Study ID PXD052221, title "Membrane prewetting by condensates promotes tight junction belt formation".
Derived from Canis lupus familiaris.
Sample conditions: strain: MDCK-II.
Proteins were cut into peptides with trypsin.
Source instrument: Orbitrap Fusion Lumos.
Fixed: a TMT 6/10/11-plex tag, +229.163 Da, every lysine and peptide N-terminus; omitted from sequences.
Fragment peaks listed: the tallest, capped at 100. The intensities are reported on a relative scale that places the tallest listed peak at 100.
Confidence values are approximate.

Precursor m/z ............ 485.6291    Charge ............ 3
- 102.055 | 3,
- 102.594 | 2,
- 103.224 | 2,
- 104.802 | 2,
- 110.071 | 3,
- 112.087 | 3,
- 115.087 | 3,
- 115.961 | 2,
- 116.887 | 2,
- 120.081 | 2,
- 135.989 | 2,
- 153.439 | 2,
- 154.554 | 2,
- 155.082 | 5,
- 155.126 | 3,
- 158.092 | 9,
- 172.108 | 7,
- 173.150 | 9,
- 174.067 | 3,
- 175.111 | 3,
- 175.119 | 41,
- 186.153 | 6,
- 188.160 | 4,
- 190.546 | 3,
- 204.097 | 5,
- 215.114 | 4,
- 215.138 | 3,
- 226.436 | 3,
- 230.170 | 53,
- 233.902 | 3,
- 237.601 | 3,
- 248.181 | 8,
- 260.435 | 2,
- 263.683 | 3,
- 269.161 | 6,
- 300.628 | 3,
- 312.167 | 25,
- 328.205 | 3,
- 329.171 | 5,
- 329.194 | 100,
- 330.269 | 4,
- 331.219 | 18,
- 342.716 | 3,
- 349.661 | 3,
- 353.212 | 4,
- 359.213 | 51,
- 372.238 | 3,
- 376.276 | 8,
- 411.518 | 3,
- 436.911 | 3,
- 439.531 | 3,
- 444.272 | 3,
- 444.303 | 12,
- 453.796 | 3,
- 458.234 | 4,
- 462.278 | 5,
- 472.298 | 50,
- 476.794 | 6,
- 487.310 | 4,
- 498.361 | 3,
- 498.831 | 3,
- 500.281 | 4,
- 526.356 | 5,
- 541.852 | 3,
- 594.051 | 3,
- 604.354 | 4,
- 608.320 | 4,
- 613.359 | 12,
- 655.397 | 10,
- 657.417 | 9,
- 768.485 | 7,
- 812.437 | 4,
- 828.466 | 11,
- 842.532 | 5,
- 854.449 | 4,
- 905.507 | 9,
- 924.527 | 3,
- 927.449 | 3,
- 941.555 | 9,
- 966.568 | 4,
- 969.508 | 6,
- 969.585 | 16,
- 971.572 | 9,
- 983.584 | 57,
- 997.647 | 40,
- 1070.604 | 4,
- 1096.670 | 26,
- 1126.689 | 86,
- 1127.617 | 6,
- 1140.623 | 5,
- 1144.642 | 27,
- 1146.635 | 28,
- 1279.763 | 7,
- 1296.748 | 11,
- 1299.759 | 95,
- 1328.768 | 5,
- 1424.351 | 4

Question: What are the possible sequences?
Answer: ELPAKEPGR
Reliability: 0.95
Alternatives: none in contention

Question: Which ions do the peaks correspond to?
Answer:
immonium E: 102.055
immonium R-NH3: 112.087
internal PG: 155.082
y1-NH3: 158.092
y1: 175.119
y2-NH3: 215.114
tag ion: 230.170
y3-NH3: 312.167
y3: 329.194
a1: 331.219
b1: 359.213
a2: 444.303
y4: 458.234
b2: 472.298
internal KE: 487.310
internal PAK: 526.356
internal PAKE: 655.397
y7: 983.584
b5: 997.647
y8: 1096.670
b6: 1126.689

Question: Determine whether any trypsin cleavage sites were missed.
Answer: 1: after K5.

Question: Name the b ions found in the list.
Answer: b1, b2, b5 and b6.